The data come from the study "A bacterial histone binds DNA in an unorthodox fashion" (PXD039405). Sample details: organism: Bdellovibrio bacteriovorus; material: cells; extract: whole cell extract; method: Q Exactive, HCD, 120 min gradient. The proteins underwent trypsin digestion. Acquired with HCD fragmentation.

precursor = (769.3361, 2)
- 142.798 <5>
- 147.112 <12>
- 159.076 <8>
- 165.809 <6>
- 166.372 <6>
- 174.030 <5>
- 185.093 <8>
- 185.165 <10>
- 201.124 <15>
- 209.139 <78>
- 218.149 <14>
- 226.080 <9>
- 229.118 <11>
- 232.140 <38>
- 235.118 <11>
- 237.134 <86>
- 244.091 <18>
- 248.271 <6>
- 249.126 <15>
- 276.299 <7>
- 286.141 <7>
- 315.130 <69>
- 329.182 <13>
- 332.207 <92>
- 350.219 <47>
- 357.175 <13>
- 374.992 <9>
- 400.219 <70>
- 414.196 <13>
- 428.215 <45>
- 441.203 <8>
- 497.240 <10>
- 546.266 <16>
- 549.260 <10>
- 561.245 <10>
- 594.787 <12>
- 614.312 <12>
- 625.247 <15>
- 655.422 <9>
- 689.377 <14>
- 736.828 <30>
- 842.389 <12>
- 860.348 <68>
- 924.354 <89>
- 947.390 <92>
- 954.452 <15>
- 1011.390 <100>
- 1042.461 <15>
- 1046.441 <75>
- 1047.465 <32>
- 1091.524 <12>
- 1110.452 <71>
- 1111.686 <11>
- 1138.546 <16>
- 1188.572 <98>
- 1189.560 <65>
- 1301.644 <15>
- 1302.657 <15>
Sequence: AGADIVSPSDM(+15.99)MDGR
Certainty: tentative
Other candidates: AGADIVSPSDMM(+15.99)DGR, tentative
These differ only in where the modification sits.
Measured neutral mass: 1536.658 Da
Labelled peaks for the first candidate: 232.140 y2, 625.247 y5, 924.354 y8, 1011.390 y9, 1110.452 y10, 315.130 b4, 428.215 b5, 614.312 b7, 561.245 y5-CH4SO, 947.390 y9-CH4SO, 1042.461 b11-H2O, 400.219 a5, 244.091 int GAD, 357.175 int GADI